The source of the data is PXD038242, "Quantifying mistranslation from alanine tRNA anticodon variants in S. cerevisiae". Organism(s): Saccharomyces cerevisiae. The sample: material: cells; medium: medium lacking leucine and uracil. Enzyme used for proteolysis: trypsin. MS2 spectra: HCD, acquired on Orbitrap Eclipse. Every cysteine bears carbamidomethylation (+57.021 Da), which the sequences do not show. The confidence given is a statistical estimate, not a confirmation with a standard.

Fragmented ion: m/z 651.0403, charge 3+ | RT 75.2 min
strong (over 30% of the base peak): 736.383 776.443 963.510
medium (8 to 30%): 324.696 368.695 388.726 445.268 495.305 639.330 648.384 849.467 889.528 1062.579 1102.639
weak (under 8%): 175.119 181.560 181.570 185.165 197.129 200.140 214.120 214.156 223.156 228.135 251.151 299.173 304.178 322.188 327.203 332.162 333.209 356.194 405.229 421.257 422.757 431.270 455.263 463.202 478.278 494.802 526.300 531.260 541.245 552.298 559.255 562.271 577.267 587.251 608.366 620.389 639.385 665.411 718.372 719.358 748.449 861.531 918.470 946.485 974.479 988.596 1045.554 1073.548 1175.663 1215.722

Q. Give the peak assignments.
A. 175.119: y1; 405.229: y3; 552.298: y4; 639.330: y5; 736.383: y6; 368.695: y6(2+); 849.467: y7; 963.510: y8; 1062.579: y9; 1175.663: y10; 251.151: b2; 322.188: b3; 421.257: b4; 478.278: b5; 648.384: b6; 324.696: b6(2+); 776.443: b7; 388.726: b7(2+); 889.528: b8; 445.268: b8(2+); 988.596: b9; 494.802: b9(2+); 1102.639: b10; 1215.722: b11; 608.366: b11(2+); 718.372: y6-H2O; 719.358: y6-NH3; 946.485: y8-NH3; 1045.554: y9-NH3; 304.178: b3-H2O; 223.156: a2; 620.389: a6; 748.449: a7; 861.531: a8; 200.140: int GK(+42.01)-CO; 214.120: int VN; 228.135: int GK(+42.01); 299.173: int K(+42.01)Q; 327.203: int VGK(+42.01); 332.162: int PSF; 356.194: int GK(+42.01)Q; 455.263: int VGK(+42.01)Q; 463.202: int PSFM; 562.271: int PSFMV

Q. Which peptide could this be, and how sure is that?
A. HIAVGK(+42.01)QIVNIPSFMVR
Confidence: 99%
Alternative assignments: none found

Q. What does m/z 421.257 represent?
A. The ion b4 gives the peak at m/z 421.257; it corresponds to the first 4 residues (HIAV), charge 1+.

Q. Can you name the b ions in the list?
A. b2, b3, b4, b5, b6, b7, b8, b9, b10 and b11.